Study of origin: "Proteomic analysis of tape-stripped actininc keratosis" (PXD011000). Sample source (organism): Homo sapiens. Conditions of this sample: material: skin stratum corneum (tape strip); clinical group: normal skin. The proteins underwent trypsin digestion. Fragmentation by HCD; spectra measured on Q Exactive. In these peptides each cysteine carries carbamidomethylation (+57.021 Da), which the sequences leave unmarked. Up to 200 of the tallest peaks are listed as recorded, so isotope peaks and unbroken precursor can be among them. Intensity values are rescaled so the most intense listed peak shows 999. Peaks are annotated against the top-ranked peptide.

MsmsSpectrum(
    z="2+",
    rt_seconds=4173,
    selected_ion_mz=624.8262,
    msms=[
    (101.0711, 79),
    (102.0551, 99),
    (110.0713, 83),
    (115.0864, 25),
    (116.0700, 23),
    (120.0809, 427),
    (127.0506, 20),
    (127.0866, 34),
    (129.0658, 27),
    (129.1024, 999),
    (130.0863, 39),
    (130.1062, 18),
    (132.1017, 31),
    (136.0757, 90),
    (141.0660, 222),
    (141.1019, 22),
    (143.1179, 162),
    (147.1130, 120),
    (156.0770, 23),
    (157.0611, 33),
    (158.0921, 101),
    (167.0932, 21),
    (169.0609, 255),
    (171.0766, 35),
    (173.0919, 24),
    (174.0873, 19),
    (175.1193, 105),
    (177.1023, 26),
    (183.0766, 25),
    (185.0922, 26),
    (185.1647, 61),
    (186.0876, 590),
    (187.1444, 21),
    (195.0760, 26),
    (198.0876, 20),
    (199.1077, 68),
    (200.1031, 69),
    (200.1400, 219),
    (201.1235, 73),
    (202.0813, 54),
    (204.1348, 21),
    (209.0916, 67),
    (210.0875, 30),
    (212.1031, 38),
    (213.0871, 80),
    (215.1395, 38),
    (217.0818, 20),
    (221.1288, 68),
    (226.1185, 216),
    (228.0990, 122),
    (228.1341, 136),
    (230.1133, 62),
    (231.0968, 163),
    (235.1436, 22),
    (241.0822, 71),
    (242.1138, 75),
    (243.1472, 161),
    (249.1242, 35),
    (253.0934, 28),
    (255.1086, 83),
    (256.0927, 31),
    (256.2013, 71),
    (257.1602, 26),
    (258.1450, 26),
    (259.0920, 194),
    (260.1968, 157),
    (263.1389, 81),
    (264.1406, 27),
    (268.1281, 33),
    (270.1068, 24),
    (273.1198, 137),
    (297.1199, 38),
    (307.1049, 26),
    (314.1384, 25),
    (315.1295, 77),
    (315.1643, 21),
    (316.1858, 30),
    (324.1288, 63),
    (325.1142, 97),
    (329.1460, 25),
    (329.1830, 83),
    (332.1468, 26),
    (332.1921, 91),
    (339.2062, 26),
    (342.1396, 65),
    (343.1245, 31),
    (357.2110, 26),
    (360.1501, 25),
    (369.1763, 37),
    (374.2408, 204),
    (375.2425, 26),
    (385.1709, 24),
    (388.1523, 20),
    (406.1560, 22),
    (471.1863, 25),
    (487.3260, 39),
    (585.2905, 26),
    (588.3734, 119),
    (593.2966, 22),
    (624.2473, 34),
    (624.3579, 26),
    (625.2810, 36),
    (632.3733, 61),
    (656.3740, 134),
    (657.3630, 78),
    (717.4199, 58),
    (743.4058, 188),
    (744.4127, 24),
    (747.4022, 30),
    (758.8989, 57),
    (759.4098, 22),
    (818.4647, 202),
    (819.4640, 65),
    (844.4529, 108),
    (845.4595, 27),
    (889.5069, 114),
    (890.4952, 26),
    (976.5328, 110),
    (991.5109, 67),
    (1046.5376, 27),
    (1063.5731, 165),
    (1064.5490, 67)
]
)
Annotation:
132.1017  y1 +L
260.1968  y2 +K
374.2408  y3 +N
487.3260  y4 +I
588.3734  y5 +T
717.4199  y6 +E
818.4647  y7 +T
889.5069  y8 +A
976.5328  y9 +S
1063.5731  y10 +S
186.0876  b2 +AN
273.1198  b3 +S
360.1501  b4 +S
357.2110  y3-NH3
1046.5376  y10-NH3
169.0609  b2-NH3
255.1086  b3-H2O
256.0927  b3-NH3
342.1396  b4-H2O
343.1245  b4-NH3
158.0921  a2
314.1384  internal TET-H2O
329.1830  internal TIN
332.1468  internal TET
102.0551  imm E
375.2425  y3 isotope
819.4640  y7 isotope
Proposed peptide: ANSSATETINKL
Probability correct: 99%
Mass error: +1.7 ppm | Explained intensity: 29% | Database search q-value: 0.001 | Measured neutral mass: 1247.638 Da | Peptide ends: one end was not made by the enzyme